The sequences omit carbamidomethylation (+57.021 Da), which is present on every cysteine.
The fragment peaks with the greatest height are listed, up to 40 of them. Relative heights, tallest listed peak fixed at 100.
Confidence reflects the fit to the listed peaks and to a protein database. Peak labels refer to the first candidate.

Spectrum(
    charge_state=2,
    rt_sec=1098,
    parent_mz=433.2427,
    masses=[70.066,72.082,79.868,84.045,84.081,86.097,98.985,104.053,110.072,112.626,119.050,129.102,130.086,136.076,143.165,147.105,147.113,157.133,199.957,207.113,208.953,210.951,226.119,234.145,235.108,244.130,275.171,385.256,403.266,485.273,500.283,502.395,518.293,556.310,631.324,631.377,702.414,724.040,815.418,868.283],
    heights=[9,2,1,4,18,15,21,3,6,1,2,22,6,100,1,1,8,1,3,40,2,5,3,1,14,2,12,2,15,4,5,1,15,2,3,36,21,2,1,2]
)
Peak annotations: 147.11: y1; 275.17: y3; 403.27: y4; 518.29: y5; 631.38: y6; 702.41: y7; 235.11: b2; 129.10: y1-18; 130.09: y1-17; 385.26: y4-18; 500.28: y5-18; 207.11: a2; 244.13: int(DK); 84.08: imm K-17; 86.10: imm L/I; 136.08: imm Y
Candidates:
* YALDKGAK: 0.99
PTMs: none
Molecular formula: C39H64N10O12
Calculated mass: 864.4705 Da
Precursor error: +0.4 ppm
Backbone bonds with an ion: 6 of 7
Species: Schistosoma mansoni
Observed mass: 864.471 Da

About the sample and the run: Organism: Schistosoma mansoni. Sample details: material: esophageal fragment; time: adult, 45 days after mouse infection. Digestion enzyme: trypsin.